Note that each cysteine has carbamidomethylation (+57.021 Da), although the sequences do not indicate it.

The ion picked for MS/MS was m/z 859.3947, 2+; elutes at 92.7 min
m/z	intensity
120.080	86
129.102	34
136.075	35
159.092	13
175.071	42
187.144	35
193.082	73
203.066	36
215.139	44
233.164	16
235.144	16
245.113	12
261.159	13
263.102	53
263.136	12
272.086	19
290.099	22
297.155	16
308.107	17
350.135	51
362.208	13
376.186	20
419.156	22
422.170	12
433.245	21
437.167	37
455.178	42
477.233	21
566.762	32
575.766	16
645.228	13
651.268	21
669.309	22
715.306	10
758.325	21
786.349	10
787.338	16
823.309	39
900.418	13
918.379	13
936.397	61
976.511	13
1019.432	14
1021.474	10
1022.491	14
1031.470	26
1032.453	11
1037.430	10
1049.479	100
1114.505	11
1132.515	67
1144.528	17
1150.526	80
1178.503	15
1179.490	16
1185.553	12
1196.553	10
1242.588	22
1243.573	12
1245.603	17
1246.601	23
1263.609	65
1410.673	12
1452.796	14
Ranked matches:
- YKDEDGDLITIFDSS (prob. 99%)
PTMs: none
Formula: C75H112N16O30
Calculated mass: 1716.7730 Da
Precursor error: +1.1 ppm
Share of listed intensity explained: 74%
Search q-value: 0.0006
Protein's organism: Homo sapiens
Order not fixed by the main ion series: Y1-D5, G6-D7
Matched peaks: 1049.48 is b9 | 120.08 is imm. F | 1150.53 is b10 | 193.08 is y2 | 1132.52 is b10-H2O | 1263.61 is b11 | 936.40 is b8 | 263.10 is int(FD) | 350.14 is int(FDS) | 215.14 is int(IT) | 175.07 is y2-H2O | 455.18 is y4 | 823.31 is b7 | 437.17 is y4-H2O | 203.07 is int(DS) | 136.08 is imm. Y | 187.14 is int(IT-CO) | 566.76 is b10-H2O(2+) | 1031.47 is b9-H2O | 1246.60 is b11-H2O M+1 | 669.31 is y6 | 290.10 is y3-H2O | 477.23 is int(TIFD) | 651.27 is b5 | 376.19 is int(IFD) | 1245.60 is b11-H2O | 308.11 is y3 | 233.16 is int(IF-CO) | 575.77 is b10(2+) | 261.16 is int(IF) | 918.38 is b8-H2O | 362.21 is int(TIF) | 1410.67 is b12 | 1032.45 is b9-NH3

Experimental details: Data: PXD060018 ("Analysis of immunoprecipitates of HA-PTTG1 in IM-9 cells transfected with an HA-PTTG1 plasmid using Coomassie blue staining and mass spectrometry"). Species: Homo sapiens. The proteins underwent trypsin digestion. The spectra come from LTQ Orbitrap, and fragmentation was by HCD.